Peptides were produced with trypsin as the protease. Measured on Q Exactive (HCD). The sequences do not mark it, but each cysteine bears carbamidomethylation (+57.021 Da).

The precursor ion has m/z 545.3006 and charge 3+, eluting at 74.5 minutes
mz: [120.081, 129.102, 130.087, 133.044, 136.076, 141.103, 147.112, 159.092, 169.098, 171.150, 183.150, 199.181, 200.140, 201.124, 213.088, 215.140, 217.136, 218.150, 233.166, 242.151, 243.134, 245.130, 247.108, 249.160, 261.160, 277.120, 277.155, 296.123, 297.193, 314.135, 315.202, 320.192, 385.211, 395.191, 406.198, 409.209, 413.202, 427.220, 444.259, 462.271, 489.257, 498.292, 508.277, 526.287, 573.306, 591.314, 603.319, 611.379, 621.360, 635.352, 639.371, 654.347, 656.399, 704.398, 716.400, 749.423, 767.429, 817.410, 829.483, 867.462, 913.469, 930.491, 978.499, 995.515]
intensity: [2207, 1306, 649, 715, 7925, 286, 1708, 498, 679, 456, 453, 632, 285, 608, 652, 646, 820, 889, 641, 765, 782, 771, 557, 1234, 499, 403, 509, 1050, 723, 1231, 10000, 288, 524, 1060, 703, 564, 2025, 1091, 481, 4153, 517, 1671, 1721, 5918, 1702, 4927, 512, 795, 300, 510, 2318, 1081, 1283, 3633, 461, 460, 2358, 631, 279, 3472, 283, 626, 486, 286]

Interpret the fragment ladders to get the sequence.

The precursor is at m/z 545.3006, its charge is 3+, and its neutral mass is 1632.880 Da.

y ions: C-terminus first, starting mass water plus a proton (19.018):
y1 147.112: +128.094 = K
y2 218.150: +71.038 = A
y3 315.202: +97.052 = P
y4 462.271: +147.069 = F
y5 591.314: +129.043 = E
y6 704.398: +113.084 = L/I
y7 867.462: +163.064 = Y
y8 995.515: +128.053 = Q
Delta (MH+ - last y): 638.37 = residues not identified by this step

We read the b series from the N-terminus, starting from a proton (1.007):
b 427.220: +426.213 = residues not identified by this step
b 526.287: +99.067 = V
b 639.371: +113.084 = L/I
b 767.429: +128.058 = Q
b 930.491: +163.062 = Y

That gives {426.213}VLQYLEFPAK; these steps do not settle the rest. Any L could be I.

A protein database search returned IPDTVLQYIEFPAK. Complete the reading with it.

IPDT accounts for the 426.213 gap (calc. 426.211).
The peptide's calculated mass is 1632.876 Da.

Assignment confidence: 0.99
Identified fragments: imm(F) = 120.081, y1-18 = 129.102, y1-17 = 130.087, imm(Y) = 136.076, internal PA-28 = 141.103, y1 = 147.112, internal PA = 169.098, a2 = 183.150, y2-18 = 200.140, y2-17 = 201.124, internal PD = 213.088, internal IE-28 = 215.140, internal FP-28 = 217.136, y2 = 218.150, internal LQ = 242.151, internal IE = 243.134, internal FP = 245.130, internal YI-28 = 249.160, internal EF = 277.120, internal YI = 277.155, internal PDT-18 = 296.123, y3-18 = 297.193, internal PDT = 314.135, y3 = 315.202, internal YIE = 406.198, b4-18 = 409.209, internal PDTV = 413.202, b4 = 427.220, y4-18 = 444.259, y4 = 462.271, y8-18^2 = 489.257, a5 = 498.292, b5-18 = 508.277, b5 = 526.287, y5-18 = 573.306, y5 = 591.314, a6 = 611.379, b6-18 = 621.360, b6 = 639.371, internal PDTVLQ = 654.347, y6 = 704.398, b7-18 = 749.423, b7 = 767.429, y7 = 867.462, b8-17 = 913.469, b8 = 930.491, y8-17 = 978.499, y8 = 995.515